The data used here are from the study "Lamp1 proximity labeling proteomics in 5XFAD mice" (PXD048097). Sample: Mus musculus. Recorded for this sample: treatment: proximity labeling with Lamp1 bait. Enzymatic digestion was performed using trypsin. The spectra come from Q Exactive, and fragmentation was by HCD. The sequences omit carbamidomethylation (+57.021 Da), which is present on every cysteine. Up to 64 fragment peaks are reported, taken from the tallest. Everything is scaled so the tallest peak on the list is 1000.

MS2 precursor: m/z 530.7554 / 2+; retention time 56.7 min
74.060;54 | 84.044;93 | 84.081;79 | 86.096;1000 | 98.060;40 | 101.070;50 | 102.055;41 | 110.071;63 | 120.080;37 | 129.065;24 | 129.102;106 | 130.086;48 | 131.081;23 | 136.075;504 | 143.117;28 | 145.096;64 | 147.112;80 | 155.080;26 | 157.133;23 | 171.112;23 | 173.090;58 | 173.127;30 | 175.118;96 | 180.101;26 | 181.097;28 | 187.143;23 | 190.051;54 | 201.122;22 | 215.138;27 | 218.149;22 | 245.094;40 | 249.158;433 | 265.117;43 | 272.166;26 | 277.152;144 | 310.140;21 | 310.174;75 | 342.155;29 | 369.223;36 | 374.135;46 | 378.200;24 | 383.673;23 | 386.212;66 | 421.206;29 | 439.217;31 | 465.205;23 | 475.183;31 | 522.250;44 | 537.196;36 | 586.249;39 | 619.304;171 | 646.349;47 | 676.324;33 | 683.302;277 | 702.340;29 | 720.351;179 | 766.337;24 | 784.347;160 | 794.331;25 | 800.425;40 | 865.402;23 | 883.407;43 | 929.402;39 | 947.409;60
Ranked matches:
1. IYTPM[Oxidation]EYK 0.99
Modifications: oxidation on M5
Elemental formula: C49H73N9O15S
Explained intensity: 78%
Bonds covered: 7 of 7
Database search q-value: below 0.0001
Protein's organism: Mus musculus
Observed mass: 1059.496 Da
Order not fixed by the main ion series: none
Fragment annotation:
y_1	147.112
y_2	310.174
y_3	439.217
y_4	586.249
y_5	683.302
y_5++	342.155
y_6	784.347
y_7	947.409
b_2	277.152
b_3	378.200
y_1-H2O	129.102
y_1-NH3	130.086
y_3-H2O	421.206
y_4-CH4SO	522.250
y_5-CH4SO	619.304
y_6-CH4SO	720.351
y_6-H2O	766.337
y_6-H2O++	383.673
y_7-CH4SO	883.407
y_7-H2O	929.402
y_7-H2O++	465.205
a_2	249.158
int(PM[Oxidation])	245.094
int(YT)	265.117
int(PM[Oxidation]E)	374.135
int(TPM[Oxidation]E)	475.183
int(PM[Oxidation]EY)	537.196
T immonium	74.060
E-H2O immonium	84.044
K-NH3 immonium	84.081
L/I immonium	86.096
E immonium	102.055
Y immonium	136.075